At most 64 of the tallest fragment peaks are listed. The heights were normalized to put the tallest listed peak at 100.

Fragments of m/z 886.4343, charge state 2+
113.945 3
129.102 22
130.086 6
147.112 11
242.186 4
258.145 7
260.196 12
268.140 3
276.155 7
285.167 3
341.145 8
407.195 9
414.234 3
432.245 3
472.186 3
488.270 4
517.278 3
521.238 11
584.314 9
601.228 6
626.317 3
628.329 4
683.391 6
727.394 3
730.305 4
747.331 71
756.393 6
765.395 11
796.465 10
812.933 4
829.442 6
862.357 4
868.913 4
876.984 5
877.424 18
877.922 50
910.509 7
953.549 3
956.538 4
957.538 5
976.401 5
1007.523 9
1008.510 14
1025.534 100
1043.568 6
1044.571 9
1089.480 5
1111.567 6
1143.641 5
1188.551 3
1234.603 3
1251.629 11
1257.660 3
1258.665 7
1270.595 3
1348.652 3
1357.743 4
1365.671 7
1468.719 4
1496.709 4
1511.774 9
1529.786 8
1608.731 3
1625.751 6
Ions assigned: 1025.534 = b9+; 747.331 = y6+; 877.922 = precursor-NH3++; 129.102 = y1-H2O+; 877.424 = precursor-H2O++; 1008.510 = b9-NH3+; 521.238 = y4+; 1251.629 = b11+; 147.112 = y1+; 796.465 = b7+; 584.314 = b5+; 407.195 = y3+; 1007.523 = b9-H2O+; 341.145 = PEN internal; 258.145 = y2-H2O+; 910.509 = b8+; 276.155 = y2+; 1365.671 = b12+; 130.086 = y1-NH3+; 1625.751 = b14+; 601.228 = PENME internal; 1089.480 = y9+; 976.401 = y8+; 862.357 = y7+; 730.305 = y6-NH3+; 1496.709 = b13+; 1468.719 = a13+; 1348.652 = b12-NH3+; 472.186 = PENM internal; 1234.603 = b11-NH3+; 268.140 = b2-NH3+; 1608.731 = b14-NH3+; 626.317 = b11++; 1188.551 = y10+; 285.167 = b2+
Sequence: QRVAEVLNDPENMEK
Certainty: 99%
Modified residues: none | Molecular formula: C73H122N22O27S | Precursor mass error: -1.7 ppm | Bond coverage: 10 of 14 | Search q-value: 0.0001 | Precursor neutral mass: 1770.854 Da

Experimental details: Organism: Homo sapiens. Sample details: material: right atrium biopsy; clinical group: mitral valve regurgitation; fraction: 2. The protease here was trypsin. Which instrument and fragmentation? Q Exactive and HCD.